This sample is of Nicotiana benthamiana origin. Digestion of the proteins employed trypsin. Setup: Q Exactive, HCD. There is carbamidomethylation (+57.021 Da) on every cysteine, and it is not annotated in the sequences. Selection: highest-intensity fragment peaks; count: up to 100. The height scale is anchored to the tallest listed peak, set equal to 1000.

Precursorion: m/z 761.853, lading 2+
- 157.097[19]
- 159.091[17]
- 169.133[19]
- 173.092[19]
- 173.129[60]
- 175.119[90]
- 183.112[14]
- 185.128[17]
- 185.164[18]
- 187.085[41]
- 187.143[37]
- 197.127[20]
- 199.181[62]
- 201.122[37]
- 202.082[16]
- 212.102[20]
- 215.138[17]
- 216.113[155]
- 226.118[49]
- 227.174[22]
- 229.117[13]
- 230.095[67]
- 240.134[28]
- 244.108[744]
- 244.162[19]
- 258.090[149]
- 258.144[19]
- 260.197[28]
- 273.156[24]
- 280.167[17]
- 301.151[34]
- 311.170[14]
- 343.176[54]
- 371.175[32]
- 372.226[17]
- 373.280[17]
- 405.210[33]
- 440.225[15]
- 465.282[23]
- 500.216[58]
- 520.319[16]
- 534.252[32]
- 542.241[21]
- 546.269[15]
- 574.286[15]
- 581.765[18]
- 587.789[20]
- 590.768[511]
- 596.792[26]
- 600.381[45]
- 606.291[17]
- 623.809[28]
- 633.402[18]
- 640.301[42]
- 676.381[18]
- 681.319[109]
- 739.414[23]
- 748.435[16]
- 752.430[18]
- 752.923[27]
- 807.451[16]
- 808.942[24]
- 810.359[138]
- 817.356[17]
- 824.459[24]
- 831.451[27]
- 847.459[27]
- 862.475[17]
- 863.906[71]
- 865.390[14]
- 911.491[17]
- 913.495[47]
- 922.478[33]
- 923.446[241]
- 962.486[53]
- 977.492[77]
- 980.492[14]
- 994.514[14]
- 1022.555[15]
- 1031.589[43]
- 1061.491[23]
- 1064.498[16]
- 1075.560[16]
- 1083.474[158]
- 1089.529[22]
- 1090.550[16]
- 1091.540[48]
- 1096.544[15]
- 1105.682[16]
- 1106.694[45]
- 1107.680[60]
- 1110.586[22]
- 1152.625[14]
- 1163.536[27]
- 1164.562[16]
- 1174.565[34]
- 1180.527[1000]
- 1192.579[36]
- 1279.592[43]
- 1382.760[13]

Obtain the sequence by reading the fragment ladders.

The precursor ion at m/z 761.853 carries charge 2+, so its neutral mass is 1521.691 Da.

y ions: C-terminus first, starting mass water plus a proton (19.018):
y1 175.119: +156.101 = R
y3 405.210: +230.091 = a gap consistent with E + T, or M + V
y4 534.252: +129.042 = E
y5 681.319: +147.067 = F
y6 810.359: +129.040 = E
y7 923.446: +113.087 = L/I
y8 1083.474: +160.028 = C(+57.02)
y9 1180.527: +97.053 = P
y10 1279.592: +99.065 = V
Between the last y ion and the whole peptide (MH+): 243.11 = a gap consistent with D + K, or G + W

b series, read from the N-terminus, beginning at a proton (1.007):
b2 244.108: +243.101 = a gap consistent with D + Q, or E + N, or G + W
b3 343.176: +99.068 = V
b4 440.225: +97.049 = P

Partial sequence: [gap 243.101]VPCLEFE[gap 230.091]R. Read L as L or I.

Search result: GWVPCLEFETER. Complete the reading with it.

243.101 = GW (calculated 243.101)
230.091 = TE (calculated 230.090)
Its calculated mass is 1521.692 Da, and the precursor gives 1521.691.

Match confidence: 0.99
Fragment matches:
  159.091 imm. W
  169.133 int. VP-CO
  175.119 y1
  197.127 int. VP
  216.113 a2
  230.095 int. PC-CO
  244.108 b2
  258.090 int. PC
  343.176 b3
  371.175 int. PCL
  405.210 y3
  440.225 b4
  500.216 int. PCLE
  534.252 y4
  542.241 y8++
  581.765 y9-H2O++
  590.768 y9++
  640.301 y10++
  681.319 y5
  810.359 y6
  923.446 y7
  1083.474 y8
  1180.527 y9
  1279.592 y10